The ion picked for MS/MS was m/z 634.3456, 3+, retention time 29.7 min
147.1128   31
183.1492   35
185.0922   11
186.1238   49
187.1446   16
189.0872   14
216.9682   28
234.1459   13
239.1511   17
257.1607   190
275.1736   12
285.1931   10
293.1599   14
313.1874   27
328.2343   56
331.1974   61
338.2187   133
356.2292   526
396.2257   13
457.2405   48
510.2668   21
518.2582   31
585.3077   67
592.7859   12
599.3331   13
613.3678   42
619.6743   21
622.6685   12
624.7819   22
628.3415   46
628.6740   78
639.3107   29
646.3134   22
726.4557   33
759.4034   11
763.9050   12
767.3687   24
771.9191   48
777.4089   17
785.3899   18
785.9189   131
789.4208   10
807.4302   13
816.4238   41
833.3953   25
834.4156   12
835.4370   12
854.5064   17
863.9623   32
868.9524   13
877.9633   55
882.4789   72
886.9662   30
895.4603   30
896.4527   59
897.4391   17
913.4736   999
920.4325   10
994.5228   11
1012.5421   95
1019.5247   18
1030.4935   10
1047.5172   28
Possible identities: {"TIRLELQGSNSRSQPSK": 0.99}
PTMs: none; Elemental formula: C78H137N27O28; Source protein: Nucleolin (Ncl, P09405); Location: 553-569; Residues whose order the peaks leave open: T1-R3, L4-E5, G8-N10, S11-Q14
What each peak is:
147.1128 → y1+
186.1238 → b3++
187.1446 → a2+
234.1459 → y2+
313.1874 → y3-H2O+
331.1974 → y3+
613.3678 → b5+
628.3415 → prec-H2O+++
628.6740 → prec-NH3+++
726.4557 → b6+
777.4089 → b14-NH3++
785.9189 → b14++
789.4208 → y7+
835.4370 → y15-NH3++
854.5064 → b7+
868.9524 → b16-H2O++
877.9633 → b16++
1030.4935 → y10-NH3+
1047.5172 → y10+

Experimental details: Sample species: Mus musculus. Protease for the digest: trypsin. Measured on Q Exactive HF-X (HCD).